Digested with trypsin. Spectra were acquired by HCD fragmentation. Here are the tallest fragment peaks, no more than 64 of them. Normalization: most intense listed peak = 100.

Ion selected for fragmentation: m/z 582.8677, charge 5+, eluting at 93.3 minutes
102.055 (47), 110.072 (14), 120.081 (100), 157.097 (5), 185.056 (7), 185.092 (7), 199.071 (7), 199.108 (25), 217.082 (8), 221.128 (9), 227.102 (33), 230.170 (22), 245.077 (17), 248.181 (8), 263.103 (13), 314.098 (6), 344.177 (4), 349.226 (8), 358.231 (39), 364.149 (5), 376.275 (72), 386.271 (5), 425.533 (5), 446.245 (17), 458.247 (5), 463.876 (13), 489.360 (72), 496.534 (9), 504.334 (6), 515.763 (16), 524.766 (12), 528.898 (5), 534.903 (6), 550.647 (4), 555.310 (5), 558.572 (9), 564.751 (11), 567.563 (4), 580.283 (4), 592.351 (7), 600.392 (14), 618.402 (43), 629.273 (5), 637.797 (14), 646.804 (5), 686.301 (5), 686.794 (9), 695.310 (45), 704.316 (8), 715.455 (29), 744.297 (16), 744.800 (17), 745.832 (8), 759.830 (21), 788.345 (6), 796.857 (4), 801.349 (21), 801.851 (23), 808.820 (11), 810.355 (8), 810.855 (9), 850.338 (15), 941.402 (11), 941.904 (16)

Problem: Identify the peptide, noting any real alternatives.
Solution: [TMT6plex]-RHS[Phospho]WHDEDDETFDESPELK[TMT6plex]
Confidence: 0.99

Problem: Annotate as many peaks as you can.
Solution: 102.055 (immonium E); 110.072 (immonium H); 120.081 (immonium F); 157.097 (internal SP-CO); 185.092 (internal SP); 199.071 (internal ES-H2O); 199.108 (internal PE-CO); 217.082 (internal ES); 227.102 (internal PE); 230.170 (intact tag); 245.077 (internal DE); 263.103 (internal FD); 349.226 (y4-H2O(2+)); 358.231 (y4(2+)); 364.149 (internal TFD); 376.275 (y1); 386.271 (b1); 458.247 (b5-H3PO4(2+)); 489.360 (y2); 496.534 (b9(3+)); 515.763 (b6-H3PO4(2+)); 564.751 (b6(2+)); 580.283 (b7-H3PO4(2+)); 592.351 (b3-H3PO4); 600.392 (y3-H2O); 618.402 (y3); 629.273 (b7(2+)); 637.797 (b8-H3PO4(2+)); 695.310 (b9-H3PO4(2+)); 715.455 (y4); 744.297 (b9(2+)); 744.800 (b9(2+) 13C); 759.830 (b10-H3PO4(2+)); 808.820 (b10(2+)); 810.355 (b11-H3PO4(2+)); 810.855 (b11-H3PO4(2+) 13C); 850.338 (b11-H2O(2+)); 941.402 (b13-H3PO4(2+)); 941.904 (b13-H3PO4(2+) 13C)